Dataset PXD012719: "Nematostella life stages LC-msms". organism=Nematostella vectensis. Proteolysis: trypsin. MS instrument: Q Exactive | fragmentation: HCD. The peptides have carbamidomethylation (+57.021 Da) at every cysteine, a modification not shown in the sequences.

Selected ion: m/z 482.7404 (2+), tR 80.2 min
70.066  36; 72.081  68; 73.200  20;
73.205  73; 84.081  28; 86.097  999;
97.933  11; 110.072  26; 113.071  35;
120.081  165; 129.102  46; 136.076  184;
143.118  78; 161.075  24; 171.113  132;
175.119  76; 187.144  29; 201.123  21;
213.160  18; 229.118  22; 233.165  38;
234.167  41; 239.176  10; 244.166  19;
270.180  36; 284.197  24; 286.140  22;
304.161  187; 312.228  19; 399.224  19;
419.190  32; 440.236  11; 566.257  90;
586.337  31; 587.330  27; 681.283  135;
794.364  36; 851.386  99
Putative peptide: LGLDFDER
Estimated confidence: 99%
Mods: none
Molecular formula: C42H65N11O15
Calculated mass: 963.4662 Da
Precursor mass error: +0.1 ppm
Explained intensity: 72%
Bond coverage: 7 of 7
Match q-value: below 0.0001
Protein: Prohibitin (NEMVEDRAFT_v1g242223, A7S1L7)
Precursor neutral mass: 963.466 Da
Order not fixed by the main ion series: none
Annotation:
86.10 → imm L/I
120.08 → imm F
143.12 → a2
171.11 → b2
175.12 → y1
201.12 → internal-LD-CO
229.12 → internal-LD
284.20 → b3
286.14 → internal-GLD
304.16 → y2
399.22 → b4
419.19 → y3
566.26 → y4
681.28 → y5
794.36 → y6
851.39 → y7